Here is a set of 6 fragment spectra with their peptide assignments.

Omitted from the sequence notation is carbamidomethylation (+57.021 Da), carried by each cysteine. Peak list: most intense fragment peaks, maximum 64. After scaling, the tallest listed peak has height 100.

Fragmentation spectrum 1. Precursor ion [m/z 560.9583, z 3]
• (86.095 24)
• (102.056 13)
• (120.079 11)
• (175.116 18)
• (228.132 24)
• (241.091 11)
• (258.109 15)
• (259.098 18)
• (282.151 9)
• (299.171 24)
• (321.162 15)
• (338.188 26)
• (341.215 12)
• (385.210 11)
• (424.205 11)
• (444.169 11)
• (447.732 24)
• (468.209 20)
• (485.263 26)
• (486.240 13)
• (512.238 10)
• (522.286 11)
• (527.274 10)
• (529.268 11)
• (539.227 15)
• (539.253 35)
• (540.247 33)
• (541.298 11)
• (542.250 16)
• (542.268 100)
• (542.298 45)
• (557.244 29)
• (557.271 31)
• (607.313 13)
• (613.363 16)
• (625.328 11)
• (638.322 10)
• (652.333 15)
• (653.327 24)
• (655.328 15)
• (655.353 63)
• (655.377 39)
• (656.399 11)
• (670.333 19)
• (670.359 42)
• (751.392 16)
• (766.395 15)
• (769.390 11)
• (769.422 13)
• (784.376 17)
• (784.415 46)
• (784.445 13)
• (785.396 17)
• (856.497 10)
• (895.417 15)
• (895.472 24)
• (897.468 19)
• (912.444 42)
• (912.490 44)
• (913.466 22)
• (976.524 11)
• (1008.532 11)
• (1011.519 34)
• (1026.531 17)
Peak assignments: 86.095 = immonium L/I, 102.056 = a1+, 120.079 = immonium F, 175.116 = y1+, 228.132 = internal-IN, 258.109 = internal-QE, 299.171 = internal-INA, 321.162 = y2-NH3+, 338.188 = y2+, 341.215 = internal-LVQ, 447.732 = y7-H2O++, 468.209 = b4-H2O+, 539.253 = b5-H2O+, 542.268 = y4+, 557.244 = b5+, 638.322 = y5-NH3+, 652.333 = b6-H2O+, 653.327 = b6-NH3+, 655.353 = y5+, 670.333 = b6+, 751.392 = b7-H2O+, 766.395 = y6-H2O+, 769.422 = b7+, 895.417 = y7-NH3+, 897.468 = b8+, 912.444 = y7+, 1011.519 = y8+
Best hit: EEINALVQELGFYR (99%)
Mods: none; Mass error: +0.7 ppm

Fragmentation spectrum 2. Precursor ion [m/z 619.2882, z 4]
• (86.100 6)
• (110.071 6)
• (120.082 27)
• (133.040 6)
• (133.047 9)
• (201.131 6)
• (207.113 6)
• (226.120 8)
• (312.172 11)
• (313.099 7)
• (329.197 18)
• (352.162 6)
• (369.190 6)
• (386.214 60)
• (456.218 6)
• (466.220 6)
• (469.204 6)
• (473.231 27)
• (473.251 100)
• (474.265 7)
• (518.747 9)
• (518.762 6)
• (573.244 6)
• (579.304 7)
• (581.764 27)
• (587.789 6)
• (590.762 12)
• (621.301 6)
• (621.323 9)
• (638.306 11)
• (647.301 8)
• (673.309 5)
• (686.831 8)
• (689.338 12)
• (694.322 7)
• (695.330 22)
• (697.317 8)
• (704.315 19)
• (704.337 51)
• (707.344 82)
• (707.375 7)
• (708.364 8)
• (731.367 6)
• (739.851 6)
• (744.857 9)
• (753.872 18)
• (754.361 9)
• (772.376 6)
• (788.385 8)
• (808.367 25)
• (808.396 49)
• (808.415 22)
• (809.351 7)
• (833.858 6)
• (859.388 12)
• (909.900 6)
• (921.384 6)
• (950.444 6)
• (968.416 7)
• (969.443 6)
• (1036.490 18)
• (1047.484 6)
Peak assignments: 110.071 = immonium H, 120.082 = immonium F, 312.172 = y3-NH3+, 329.197 = y3+, 352.162 = internal-HVD, 369.190 = y4-NH3+, 386.214 = y4+, 456.218 = y5-NH3+, 469.204 = b4-H2O+, 473.251 = y5+, 581.764 = b10-H2O++, 590.762 = b10++, 638.306 = b11-H2O++, 647.301 = b11++, 689.338 = y7-H2O+, 695.330 = b12-H2O++, 697.317 = b6-H2O+, 704.337 = b12++, 707.344 = y7+, 744.857 = b13-H2O++, 753.872 = b13++, 808.396 = y8+, 968.416 = y9+, 1047.484 = b9-H2O+
Best hit: ENKDDLNHVDLNVCTSFSGPGR (90%)
Mods: only the fixed ones; Mass error: -2.2 ppm

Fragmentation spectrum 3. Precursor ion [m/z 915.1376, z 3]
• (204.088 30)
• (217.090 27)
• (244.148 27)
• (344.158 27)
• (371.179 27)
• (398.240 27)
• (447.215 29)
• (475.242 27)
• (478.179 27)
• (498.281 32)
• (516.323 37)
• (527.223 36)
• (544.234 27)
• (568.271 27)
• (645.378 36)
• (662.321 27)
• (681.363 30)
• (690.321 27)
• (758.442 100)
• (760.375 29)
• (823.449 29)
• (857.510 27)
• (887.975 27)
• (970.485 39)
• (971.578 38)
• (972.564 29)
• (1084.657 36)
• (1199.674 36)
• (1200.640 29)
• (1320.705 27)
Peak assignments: 516.323 = y4+, 758.442 = y6+, 857.510 = y7+, 970.485 = b10+, 1084.657 = y9+, 1199.674 = y10+
Best hit: GSLSSNDVPLPDYAQDLNVIEEVIR (90%)
Mods: none; Mass error: +7.2 ppm

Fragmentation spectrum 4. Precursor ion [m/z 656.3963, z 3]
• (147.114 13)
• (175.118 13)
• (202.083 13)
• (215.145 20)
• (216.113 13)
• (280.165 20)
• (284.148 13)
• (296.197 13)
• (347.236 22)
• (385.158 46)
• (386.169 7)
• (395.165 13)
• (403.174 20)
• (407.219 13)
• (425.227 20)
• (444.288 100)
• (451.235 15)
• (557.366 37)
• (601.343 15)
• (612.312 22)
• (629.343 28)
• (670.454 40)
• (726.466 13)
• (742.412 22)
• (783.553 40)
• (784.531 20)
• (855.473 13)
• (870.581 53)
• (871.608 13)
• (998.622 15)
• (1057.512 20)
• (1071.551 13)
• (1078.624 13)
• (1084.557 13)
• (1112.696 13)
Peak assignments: 147.114 = y1+, 347.236 = y3+, 385.158 = b3-H2O+, 403.174 = b3+, 444.288 = y4+, 557.366 = y5+, 601.343 = a5+, 629.343 = b5+, 670.454 = y6+, 726.466 = y13++, 742.412 = b6+, 783.553 = y7+, 870.581 = y8+, 998.622 = y9+, 1112.696 = y10+
Best hit: ELCLLLLNQSLLLPSLK (99%)
Mods: only the fixed ones; Mass error: +6.8 ppm

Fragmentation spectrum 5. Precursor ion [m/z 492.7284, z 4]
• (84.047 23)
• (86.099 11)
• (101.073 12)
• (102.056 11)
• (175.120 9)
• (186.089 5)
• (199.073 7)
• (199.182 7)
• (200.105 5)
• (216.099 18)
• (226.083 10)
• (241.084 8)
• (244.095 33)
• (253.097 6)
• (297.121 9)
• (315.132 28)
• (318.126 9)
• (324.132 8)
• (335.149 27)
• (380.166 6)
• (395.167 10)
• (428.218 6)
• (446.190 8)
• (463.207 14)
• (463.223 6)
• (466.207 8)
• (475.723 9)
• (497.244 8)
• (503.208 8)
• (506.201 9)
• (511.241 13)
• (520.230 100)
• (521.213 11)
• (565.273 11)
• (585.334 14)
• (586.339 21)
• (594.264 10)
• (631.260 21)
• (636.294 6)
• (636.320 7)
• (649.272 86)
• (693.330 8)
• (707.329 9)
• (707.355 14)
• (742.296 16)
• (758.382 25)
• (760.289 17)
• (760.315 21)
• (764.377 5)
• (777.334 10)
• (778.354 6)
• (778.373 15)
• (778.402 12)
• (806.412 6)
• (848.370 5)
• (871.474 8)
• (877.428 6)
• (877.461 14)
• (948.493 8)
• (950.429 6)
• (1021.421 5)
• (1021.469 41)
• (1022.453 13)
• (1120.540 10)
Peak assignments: 86.099 = immonium L/I, 102.056 = immonium E, 175.120 = y1+, 186.089 = internal-GQ, 200.105 = internal-QA, 216.099 = a2+, 226.083 = b2-H2O+, 244.095 = b2+, 297.121 = b3-H2O+, 315.132 = b3+, 318.126 = y2-NH3+, 324.132 = internal-AHD, 335.149 = y2+, 380.166 = y6-H2O++, 395.167 = internal-AAHD, 428.218 = b4+, 446.190 = y3-NH3+, 463.207 = y3+, 475.723 = b9++, 503.208 = y4-NH3+, 511.241 = b10++, 520.230 = y4+, 631.260 = y5-H2O+, 649.272 = y5+, 760.315 = y6-NH3+, 777.334 = y6+, 848.370 = y7+, 950.429 = b9+, 1021.469 = b10+, 1120.540 = b11+
Best hit: NEAIQAAHDAVAQEGQCR (99%)
Mods: only the fixed ones; Mass error: -3.6 ppm

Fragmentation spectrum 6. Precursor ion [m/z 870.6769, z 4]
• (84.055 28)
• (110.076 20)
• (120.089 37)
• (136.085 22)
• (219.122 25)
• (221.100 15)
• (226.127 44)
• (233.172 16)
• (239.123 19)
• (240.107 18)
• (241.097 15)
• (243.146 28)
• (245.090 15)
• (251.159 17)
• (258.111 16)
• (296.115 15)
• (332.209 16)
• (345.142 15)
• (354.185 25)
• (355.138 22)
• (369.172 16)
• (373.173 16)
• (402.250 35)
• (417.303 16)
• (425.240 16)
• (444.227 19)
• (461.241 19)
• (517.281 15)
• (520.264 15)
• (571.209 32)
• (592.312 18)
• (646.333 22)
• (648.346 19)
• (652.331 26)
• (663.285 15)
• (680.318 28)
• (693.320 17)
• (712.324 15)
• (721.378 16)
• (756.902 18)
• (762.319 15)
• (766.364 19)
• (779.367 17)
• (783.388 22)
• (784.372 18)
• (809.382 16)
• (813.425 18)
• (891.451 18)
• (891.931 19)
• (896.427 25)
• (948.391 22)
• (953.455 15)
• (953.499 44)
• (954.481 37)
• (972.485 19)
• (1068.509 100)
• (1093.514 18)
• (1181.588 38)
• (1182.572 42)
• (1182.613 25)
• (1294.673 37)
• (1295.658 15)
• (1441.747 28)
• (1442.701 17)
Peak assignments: 345.142 = internal-SQE, 402.250 = y3+, 444.227 = b4+, 517.281 = y4+, 721.378 = y12++, 756.902 = y13++, 783.388 = y6+, 813.425 = y14++, 953.499 = y8+, 1068.509 = y9+, 1181.588 = y10+, 1294.673 = y11+, 1441.747 = y12+
Best hit: FAPQFSGYQQQDSQELLAFLLDGLHEDLNR (90%)
Mods: none; Mass error: -0.2 ppm

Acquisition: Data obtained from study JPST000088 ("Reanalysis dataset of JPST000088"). The biological material was derived from Homo sapiens. Enzymatic digestion was performed using trypsin. Acquisition instrument: TripleTOF 5600.